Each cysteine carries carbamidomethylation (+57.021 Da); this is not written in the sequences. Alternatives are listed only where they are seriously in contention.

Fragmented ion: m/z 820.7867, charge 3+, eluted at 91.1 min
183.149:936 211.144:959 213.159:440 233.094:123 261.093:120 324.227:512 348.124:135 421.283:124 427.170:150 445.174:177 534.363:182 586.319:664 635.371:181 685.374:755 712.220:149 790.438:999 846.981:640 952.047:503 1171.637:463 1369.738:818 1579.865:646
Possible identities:
1) MESPIPILPLPTPDAETEKLIR (very likely)
Monoisotopic mass: 2459.3345 Da | Error: +1.5 ppm | Matched intensity: 92% | Cleavages seen: 8 of 21 | Measured neutral mass: 2459.338 Da | Order not shown by the fragments: M1-E2, P6-I7, P9-L10, P11-T12, P13-R22
Peaks accounted for: 1171.64 -> y10, 586.32 -> y10²⁺, 1369.74 -> y12, 685.37 -> y12²⁺, 1579.87 -> y14, 790.44 -> y14²⁺, 846.98 -> y15²⁺, 952.05 -> y17²⁺, 261.09 -> b2, 348.12 -> b3, 445.17 -> b4, 427.17 -> b4-H2O, 233.09 -> a2, 183.15 -> internal PI-CO, 211.14 -> internal PI, 324.23 -> internal IPI, 421.28 -> internal PIPI, 534.36 -> internal PIPIL

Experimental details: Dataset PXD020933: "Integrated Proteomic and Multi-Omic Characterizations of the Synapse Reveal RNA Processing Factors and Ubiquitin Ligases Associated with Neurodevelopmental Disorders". The study's record names Homo sapiens and Mus musculus. PSD fractionation (sucrose/Triton/deoxycholate) or antibody immunoprecipitation from cortex lysate; SDS-PAGE, gel slices trypsin-digested, peptides extracted, stage-tip desalting; nanoLC (EASY-nLC1200) on Q Exactive Plus Orbitrap. Enzyme: trypsin. Fragmentation type: HCD.